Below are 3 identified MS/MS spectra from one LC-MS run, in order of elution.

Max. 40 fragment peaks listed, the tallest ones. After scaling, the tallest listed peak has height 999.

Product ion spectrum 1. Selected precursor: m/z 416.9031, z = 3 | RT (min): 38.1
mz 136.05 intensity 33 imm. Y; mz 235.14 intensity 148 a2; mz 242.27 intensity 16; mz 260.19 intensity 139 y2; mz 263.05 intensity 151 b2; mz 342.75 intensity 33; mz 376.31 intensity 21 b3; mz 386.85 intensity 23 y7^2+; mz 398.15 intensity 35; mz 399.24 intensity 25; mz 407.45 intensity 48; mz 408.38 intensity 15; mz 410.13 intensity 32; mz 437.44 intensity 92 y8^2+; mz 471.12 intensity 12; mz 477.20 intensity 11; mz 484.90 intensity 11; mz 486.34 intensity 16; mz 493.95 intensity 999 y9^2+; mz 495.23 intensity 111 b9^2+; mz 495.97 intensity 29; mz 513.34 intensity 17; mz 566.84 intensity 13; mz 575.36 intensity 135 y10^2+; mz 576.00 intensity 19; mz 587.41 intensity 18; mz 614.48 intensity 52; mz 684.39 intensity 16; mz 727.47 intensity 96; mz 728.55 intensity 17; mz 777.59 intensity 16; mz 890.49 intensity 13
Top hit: VYITGSRPDLK 98%
Precursor mass error: +0.1 ppm; Residues whose order the peaks leave open: G5-D9, L10-K11

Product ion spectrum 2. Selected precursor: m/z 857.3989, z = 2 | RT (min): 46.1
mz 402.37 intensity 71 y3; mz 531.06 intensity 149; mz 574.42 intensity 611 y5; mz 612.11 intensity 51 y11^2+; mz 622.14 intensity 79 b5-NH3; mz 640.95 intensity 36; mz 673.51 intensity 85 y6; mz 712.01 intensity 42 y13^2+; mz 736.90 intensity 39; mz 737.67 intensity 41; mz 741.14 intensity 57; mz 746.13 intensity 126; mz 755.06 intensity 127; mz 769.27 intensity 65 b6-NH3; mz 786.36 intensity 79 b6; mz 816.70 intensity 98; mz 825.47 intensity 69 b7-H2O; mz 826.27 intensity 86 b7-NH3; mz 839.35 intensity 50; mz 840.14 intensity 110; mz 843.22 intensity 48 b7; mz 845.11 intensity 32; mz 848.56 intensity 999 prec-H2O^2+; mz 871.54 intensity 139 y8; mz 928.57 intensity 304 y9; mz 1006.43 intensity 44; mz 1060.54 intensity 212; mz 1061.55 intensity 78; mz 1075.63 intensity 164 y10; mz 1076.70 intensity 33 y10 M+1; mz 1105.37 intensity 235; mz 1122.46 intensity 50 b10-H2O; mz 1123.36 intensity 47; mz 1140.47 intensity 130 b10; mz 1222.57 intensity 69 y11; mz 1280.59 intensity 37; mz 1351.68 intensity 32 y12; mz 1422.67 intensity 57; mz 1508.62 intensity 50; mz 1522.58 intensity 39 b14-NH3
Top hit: QYAEM(ox)FGPTVGDQVR 99%
Precursor mass error: +0.2 ppm; Residues whose order the peaks leave open: Q1-Y2, P8-T9, G11-D12, Q13-R15

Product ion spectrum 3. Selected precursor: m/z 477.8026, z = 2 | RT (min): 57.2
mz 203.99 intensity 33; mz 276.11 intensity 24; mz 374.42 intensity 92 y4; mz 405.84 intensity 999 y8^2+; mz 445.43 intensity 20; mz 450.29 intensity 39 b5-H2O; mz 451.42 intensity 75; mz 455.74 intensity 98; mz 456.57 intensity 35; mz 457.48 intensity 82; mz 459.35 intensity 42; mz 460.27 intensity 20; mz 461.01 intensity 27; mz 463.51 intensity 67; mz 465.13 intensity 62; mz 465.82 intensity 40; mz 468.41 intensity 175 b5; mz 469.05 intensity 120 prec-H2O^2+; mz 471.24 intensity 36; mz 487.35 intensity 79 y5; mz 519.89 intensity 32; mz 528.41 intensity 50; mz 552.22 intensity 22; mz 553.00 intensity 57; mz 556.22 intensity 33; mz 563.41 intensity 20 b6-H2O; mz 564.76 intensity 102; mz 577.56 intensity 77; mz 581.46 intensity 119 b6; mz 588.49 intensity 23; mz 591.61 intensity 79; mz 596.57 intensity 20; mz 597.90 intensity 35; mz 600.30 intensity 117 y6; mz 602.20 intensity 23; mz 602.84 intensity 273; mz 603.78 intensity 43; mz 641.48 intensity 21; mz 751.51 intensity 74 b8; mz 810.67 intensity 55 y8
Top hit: GSPLIIGIGK 90%
Precursor mass error: -0.3 ppm; Residues whose order the peaks leave open: G1-S2, P3-L4, G7-I8, G9-K10

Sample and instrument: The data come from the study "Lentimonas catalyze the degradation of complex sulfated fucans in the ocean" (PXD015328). The study examines how the marine verrucomicrobium Lentimonas sp. CC4 degrades complex sulfated fucans from brown algae using a large plasmid carrying many glycoside hydrolases and sulfatases. Proteomes were compared across cultures grown in minimal medium on different carbon sources (iota-carrageenan, galactose, fucose, and sulfated fucans from two algae), in triplicate. The sample: organism: Lentimonas sp; material: cells; extract: soluble proteins, in-gel tryptic digest. Peptides were produced with trypsin as the protease. MS/MS on LTQ Orbitrap, fragmentation by CID. Fragment tolerance: 0.5 m/z.